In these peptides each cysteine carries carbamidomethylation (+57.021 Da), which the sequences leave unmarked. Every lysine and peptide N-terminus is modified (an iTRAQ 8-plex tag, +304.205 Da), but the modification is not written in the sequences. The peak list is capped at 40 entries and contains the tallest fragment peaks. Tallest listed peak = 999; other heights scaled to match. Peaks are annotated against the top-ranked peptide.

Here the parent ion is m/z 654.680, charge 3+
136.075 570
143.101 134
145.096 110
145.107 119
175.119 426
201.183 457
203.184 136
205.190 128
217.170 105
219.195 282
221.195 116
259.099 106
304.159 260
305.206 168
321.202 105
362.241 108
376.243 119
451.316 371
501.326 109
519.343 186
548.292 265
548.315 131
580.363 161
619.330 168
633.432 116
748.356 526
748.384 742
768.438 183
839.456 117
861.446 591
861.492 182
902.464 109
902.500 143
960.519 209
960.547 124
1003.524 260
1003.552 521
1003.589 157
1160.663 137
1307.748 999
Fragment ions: 136.08 is imm(Y), 376.24 is b1, 451.32 is y1, 548.29 is b3, 580.36 is y2, 619.33 is b4, 748.38 is b5, 768.44 is y4, 839.46 is y5, 861.45 is b6, 960.52 is b7
Suggested sequence: AGDAEIVYASTEK - near certain, 99%
Molecular formula: C72[13C]14H140N20[15N]2O29
Calculated mass: 1961.0567 Da
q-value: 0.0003
Order not fixed by the main ion series: G2-D3, S10-T11

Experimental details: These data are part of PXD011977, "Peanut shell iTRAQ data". The sample was sourced from Arachis hypogaea. Recorded for this sample: run type: fraction series; material: shell; extract: high-pH reversed-phase peptide fraction; itraq channels: mixed treatment conditions. Protease for the digest: trypsin. MS used: TripleTOF 5600.